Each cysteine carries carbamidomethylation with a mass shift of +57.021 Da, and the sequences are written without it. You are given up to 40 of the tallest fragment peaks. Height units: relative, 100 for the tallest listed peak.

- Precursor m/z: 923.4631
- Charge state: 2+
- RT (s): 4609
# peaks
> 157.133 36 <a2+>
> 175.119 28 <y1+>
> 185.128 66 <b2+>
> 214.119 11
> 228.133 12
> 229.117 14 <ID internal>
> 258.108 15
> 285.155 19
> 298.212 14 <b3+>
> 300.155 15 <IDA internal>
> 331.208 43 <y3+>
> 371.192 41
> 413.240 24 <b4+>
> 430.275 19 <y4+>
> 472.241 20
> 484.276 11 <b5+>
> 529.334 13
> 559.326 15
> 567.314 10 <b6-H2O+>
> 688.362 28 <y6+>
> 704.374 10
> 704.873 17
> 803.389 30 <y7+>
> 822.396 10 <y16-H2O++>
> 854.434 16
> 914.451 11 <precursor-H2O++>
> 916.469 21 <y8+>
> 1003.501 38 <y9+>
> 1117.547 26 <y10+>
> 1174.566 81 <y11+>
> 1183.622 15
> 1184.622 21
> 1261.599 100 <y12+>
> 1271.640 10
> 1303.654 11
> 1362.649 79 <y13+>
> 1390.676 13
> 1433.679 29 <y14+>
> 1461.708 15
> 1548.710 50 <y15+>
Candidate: ALIDATSGNSLDEEVGVR (confidence 99%)
PTMs: none | Theoretical neutral mass: 1844.9116 Da | Error: +0.0 ppm | Bond coverage: 14 of 17 | Protein match: Aspartyl aminopeptidase (AXG93_1712s1670, A0A176VZ18) | Position in protein: 415-432 | Neutral mass: 1844.912 Da | Order not shown by the fragments: A1-L2, G16-V17

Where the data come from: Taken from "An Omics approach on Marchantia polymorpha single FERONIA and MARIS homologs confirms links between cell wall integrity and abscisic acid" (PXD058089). The sample analysed here came from Marchantia polymorpha. The sample: run type: fraction series; material: thallus with rhizoids; pooled conditions: Tak-1, Tak-2, Mpfer-1, Mpmri-1; extract: strong cation exchange fractionation; fraction: SCX fraction 5. Enzyme: trypsin. These are HCD spectra acquired on Q Exactive Plus.